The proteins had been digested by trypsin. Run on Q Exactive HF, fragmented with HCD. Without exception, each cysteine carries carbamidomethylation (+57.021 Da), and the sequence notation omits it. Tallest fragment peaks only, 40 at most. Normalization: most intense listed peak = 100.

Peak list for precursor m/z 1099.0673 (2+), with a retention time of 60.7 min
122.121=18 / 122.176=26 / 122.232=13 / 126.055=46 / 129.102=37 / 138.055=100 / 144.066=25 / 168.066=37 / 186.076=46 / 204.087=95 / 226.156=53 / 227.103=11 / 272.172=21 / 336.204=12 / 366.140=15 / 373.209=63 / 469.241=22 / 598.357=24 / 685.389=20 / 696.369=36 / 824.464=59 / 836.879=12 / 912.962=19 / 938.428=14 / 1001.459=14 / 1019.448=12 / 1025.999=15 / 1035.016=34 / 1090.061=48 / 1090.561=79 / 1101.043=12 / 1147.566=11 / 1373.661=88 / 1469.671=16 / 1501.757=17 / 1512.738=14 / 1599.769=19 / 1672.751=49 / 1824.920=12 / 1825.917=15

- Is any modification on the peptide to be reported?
  No reportable modification.

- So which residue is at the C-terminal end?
  Lysine, written K.

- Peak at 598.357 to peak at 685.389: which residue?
  The gap amounts to 87.032; the matching residue is serine (S) at residue mass 87.032.

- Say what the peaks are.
  1373.661 -> y12; 1090.561 -> parent-18^2 13C; 373.209 -> y3; 824.464 -> b7; 226.156 -> b2; 1090.061 -> parent-18^2; 129.102 -> y1-18; 696.369 -> b6; 1035.016 -> y18^2; 598.357 -> y5; 469.241 -> b4; 685.389 -> y6; 1599.769 -> b14; 912.962 -> b16^2; 1501.757 -> y13; 1825.917 -> y16-18; 1512.738 -> b13; 336.204 -> b3-18; 1824.920 -> b16; 1147.566 -> y10; 227.103 -> internal PE

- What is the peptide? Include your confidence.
  KPQDNLKPEGEFESPKPEK
Estimated confidence: confident, 99%
Not ruled out: n/a

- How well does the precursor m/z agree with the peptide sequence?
  The calculated m/z is 1099.0604, so the error is +6.3 ppm.

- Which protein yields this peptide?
  Titin (A0A8R2R2V0), residues 2374 to 2392 (shared; other genes: 1).

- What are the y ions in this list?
  y3, y5, y6, y10, y12, y13 and y18.